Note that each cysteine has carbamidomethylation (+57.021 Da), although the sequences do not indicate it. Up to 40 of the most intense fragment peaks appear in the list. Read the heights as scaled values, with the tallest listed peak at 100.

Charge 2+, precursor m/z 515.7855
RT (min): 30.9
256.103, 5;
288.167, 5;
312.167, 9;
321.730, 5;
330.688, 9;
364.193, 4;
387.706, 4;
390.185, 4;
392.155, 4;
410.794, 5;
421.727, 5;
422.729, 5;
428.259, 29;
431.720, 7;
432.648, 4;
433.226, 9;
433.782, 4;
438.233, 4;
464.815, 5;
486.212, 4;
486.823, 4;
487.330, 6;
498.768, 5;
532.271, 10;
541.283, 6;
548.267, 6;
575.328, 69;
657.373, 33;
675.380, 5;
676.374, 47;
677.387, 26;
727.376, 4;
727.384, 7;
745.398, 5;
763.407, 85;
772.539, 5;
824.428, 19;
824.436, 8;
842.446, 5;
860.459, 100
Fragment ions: 428.259 -> y4+ | 575.328 -> y5+ | 288.167 -> y5++ | 676.374 -> y6+ | 763.407 -> y7+ | 860.459 -> y8+ | 312.167 -> y3-NH3+ | 745.398 -> y7-H2O+ | 842.446 -> y8-H2O+ | 421.727 -> y8-H2O++ | 438.233 -> b5-H2O+ | 532.271 -> int. PSTFV
Plausible peptides:
1) GLPSTFVPGR, very high
Error: -4.2 ppm
Bond coverage: 5 of 9
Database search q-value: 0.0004
Source protein: 7-cyano-7-deazaguanine synthase (queC, B8H3X3)
Order taken from the database: G1-L2, V7-R10

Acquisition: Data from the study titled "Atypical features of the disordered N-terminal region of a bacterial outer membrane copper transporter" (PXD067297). The sample was prepared from Caulobacter vibrioides NA1000. Conditions of this sample: strain: NA1000; medium: PYE. The digesting enzyme was trypsin. Spectra from timsTOF Pro.